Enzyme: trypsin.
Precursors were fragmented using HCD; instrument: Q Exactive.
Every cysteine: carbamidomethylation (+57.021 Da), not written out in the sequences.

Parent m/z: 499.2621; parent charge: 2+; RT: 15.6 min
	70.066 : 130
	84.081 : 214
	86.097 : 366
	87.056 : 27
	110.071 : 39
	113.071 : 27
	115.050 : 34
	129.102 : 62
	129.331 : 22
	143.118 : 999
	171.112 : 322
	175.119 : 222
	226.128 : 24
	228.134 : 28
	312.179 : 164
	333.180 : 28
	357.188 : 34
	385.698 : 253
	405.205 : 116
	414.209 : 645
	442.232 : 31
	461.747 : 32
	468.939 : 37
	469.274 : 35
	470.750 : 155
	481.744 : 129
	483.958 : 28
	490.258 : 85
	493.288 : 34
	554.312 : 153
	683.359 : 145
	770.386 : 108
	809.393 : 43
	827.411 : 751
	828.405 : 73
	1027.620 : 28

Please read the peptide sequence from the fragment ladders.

Precursor m/z 499.2621 at 2+ works out to 996.510 Da neutral mass.

The y ladder begins at 19.018 (water plus a proton) and is read from the C-terminus:
y1 175.119: +156.101 = R
y2 312.179: +137.060 = H
y(n) 554.312: +242.133 = possibly E + L/I, or K + N
y(n) 683.359: +129.047 = E
y(n) 770.386: +87.027 = S
y(n) 827.411: +57.025 = G
Remainder from the last y ion to MH+: 170.11 = possibly A + V, or G + L/I

b series from the N-terminal end, starting value H+ (1.007):
b2 171.112: +170.105 = possibly A + V, or G + L/I
b3 228.134: +57.022 = G

These singly charged ions give only part of the sequence: {170.105}GSE{242.133}HR.

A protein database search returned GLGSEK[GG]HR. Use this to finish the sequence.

GL weighs 170.106, for the gap of 170.105.
K[GG] weighs 242.138, for the gap of 242.133.
Its calculated mass is 996.510 Da, and the precursor gives 996.510.

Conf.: almost certain
Interpreted peaks:
175.119,y1
312.179,y2
554.312,y3
683.359,y4
770.386,y5
385.698,y5++
827.411,y6
414.209,y6++
470.750,y7++
171.112,b2
228.134,b3
333.180,y4-H2O++
809.393,y6-H2O
405.205,y6-H2O++
461.747,y7-H2O++
143.118,a2
490.258,p-H2O++
86.097,imm(L/I)
110.071,imm(H)